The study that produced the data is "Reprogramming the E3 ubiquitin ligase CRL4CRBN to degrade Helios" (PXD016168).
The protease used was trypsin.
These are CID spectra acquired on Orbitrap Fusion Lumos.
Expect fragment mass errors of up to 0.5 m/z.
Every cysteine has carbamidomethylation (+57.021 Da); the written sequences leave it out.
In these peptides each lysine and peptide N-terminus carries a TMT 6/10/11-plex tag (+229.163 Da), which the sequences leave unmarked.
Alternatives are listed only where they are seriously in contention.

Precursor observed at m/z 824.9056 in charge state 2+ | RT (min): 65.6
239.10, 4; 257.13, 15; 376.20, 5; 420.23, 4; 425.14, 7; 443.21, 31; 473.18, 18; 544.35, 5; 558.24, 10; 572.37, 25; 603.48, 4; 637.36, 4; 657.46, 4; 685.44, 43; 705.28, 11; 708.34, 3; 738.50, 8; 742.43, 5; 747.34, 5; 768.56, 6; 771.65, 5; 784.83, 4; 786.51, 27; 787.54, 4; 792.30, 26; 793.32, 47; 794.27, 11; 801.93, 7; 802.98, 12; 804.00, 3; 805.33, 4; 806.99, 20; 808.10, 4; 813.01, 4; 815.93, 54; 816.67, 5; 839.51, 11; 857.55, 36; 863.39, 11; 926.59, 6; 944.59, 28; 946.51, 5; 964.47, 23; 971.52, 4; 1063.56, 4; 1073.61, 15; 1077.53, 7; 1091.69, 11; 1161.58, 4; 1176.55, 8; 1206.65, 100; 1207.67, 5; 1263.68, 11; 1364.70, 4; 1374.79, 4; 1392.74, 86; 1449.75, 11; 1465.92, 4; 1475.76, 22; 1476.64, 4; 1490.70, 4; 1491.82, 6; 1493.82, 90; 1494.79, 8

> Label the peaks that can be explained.
y2 257.13 | y4 443.21 | y5 558.24 | y6 705.28 | y7 792.30 | y8 863.39 | y9 964.47 | y10 1077.53 | y11 1176.55 | b3 473.18 | b4 572.37 | b5 685.44 | b6 786.51 | b7 857.55 | b8 944.59 | b9 1091.69 | b10 1206.65 | b11 1263.68 | b12 1392.74 | b13 1493.82 | y2-H2O 239.10 | y4-H2O 425.14 | y9-H2O 946.51 | b6-H2O 768.56 | b7-H2O 839.51 | b8-H2O 926.59 | b9-H2O 1073.61 | b12-H2O 1374.79 | b13-H2O 1475.76 | a4 544.35 | a5 657.46 | a9 1063.56 | a12 1364.70 | precursor-H2O++ 815.93 | b6 iso1 787.54 | b10 iso1 1207.67 | b13-H2O iso1 1476.64 | b13 iso1 1494.79

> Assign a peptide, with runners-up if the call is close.
GGEVITASFDGETH (firm)

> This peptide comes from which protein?
Sex comb on midleg-like protein 2 (SCML2, Q9UQR0), residues 419 to 432.

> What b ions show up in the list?
b3, b4, b5, b6, b7, b8, b9, b10, b11, b12 and b13.

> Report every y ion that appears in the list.
y2, y4, y5, y6, y7, y8, y9, y10 and y11.

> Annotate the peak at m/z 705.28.
The signal at m/z 705.28 is annotated y6: the last 6 residues (FDGETH), charge 1+.